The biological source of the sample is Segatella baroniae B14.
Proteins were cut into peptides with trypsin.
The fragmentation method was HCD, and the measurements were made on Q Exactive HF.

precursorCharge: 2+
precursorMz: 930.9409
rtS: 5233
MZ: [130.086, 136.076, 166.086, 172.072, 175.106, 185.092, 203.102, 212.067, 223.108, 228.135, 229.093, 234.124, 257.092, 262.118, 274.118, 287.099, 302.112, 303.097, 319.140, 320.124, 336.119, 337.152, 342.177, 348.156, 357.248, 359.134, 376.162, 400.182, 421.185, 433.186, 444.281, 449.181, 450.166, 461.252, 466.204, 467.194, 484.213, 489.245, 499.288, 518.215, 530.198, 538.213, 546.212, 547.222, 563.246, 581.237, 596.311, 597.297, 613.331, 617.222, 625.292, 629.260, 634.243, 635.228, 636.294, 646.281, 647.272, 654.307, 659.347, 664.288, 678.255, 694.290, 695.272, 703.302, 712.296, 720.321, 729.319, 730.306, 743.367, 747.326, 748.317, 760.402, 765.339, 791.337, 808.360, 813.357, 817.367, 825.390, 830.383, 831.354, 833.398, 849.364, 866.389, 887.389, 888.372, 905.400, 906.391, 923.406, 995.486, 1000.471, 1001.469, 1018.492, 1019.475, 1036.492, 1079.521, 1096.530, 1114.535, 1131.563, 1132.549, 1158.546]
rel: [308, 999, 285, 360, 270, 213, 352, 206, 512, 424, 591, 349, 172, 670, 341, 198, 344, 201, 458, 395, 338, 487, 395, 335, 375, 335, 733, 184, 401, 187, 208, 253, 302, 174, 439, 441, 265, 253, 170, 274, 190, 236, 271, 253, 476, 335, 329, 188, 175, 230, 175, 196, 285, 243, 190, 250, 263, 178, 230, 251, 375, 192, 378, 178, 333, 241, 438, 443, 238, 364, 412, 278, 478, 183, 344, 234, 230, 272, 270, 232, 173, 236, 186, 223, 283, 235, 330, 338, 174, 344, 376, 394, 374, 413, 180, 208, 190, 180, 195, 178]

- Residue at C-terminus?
  Phenylalanine (F)

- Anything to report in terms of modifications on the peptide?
  Nope.

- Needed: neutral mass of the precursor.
  Neutral mass: 1859.867 Da; formula: (m/z − 1.00728) × 2.

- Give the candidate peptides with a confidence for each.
  TTYGDNLTGLLNNFNGF
Confidence: almost certain

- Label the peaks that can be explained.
  166.086 y1+, 223.108 y2+, 337.152 y3+, 484.213 y4+, 712.296 y6+, 825.390 y7+, 995.486 y9+, 1096.530 y10+, 203.102 b2+, 538.213 b5+, 765.339 b7+, 866.389 b8+, 923.406 b9+, 1036.492 b10+, 319.140 y3-H2O+, 320.124 y3-NH3+, 466.204 y4-H2O+, 467.194 y4-NH3+, 581.237 y5-NH3+, 695.272 y6-NH3+, 808.360 y7-NH3+, 1079.521 y10-NH3+, 185.092 b2-H2O+, 348.156 b3-H2O+, 634.243 b6-H2O+, 635.228 b6-NH3+, 747.326 b7-H2O+, 748.317 b7-NH3+, 849.364 b8-NH3+, 905.400 b9-H2O+, 906.391 b9-NH3+, 1018.492 b10-H2O+, 1019.475 b10-NH3+, 1131.563 b11-H2O+, 1132.549 b11-NH3+, 175.106 a2+, 287.099 internal-GDN, 336.119 internal-YGD, 342.177 internal-LNN, 376.162 internal-NNF, 400.182 internal-GDNL, 489.245 internal-LNNF, 136.076 imm(Y)

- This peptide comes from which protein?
  Outer membrane protein (PBR_0332, D8DXY3), residues 401 to 417.

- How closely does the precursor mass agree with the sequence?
  The theoretical m/z is 930.9418, which gives an error of -0.9 ppm.